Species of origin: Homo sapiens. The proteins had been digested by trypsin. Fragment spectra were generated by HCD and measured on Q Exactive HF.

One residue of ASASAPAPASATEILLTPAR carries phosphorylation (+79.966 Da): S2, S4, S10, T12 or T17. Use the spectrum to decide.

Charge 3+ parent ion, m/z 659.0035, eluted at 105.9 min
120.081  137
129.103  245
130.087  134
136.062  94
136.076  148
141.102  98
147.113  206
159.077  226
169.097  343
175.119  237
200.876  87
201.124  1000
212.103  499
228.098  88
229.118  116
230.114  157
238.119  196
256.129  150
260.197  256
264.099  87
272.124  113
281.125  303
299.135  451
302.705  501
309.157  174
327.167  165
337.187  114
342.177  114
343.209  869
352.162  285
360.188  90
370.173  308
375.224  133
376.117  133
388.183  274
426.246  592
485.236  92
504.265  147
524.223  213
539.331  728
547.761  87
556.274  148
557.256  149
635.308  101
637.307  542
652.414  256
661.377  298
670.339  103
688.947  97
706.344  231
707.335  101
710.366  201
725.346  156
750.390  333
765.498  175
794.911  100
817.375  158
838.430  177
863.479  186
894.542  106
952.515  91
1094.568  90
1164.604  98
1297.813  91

For y4 at 524.223, y5 at 637.307 and y6 at 750.390, T17 gives a match and placement on T12 gives none. Placement on T17 fits y4 at 524.223, y5 at 637.307 and y6 at 750.390; placement on S10 does not. Looking at b5 at 388.183, y5 at 637.307 and y6 at 750.390, the match is with T17, not with S4. Answer: T17 (ASASAPAPASATEILLT[Phospho]PAR).

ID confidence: 0.99
Peak assignments:
141.10 int AP-CO
159.08 b2
169.10 int AP
175.12 y1
212.10 b3-H2O
230.11 b3
238.12 int SAP-H2O
256.13 int SAP
299.14 b4-H2O
327.17 int ASAP
337.19 int APAP
343.21 y3
360.19 a5
370.17 b5-H2O
388.18 b5
426.25 y4-H3PO4
485.24 b6
524.22 y4
539.33 y5-H3PO4
556.27 b7
557.26 int PASATE
637.31 y5
652.41 y6-H3PO4
661.38 y13-H3PO4^2
710.37 y13^2
750.39 y6
765.50 y7-H3PO4
863.48 y7
894.54 y8-H3PO4
1164.60 y10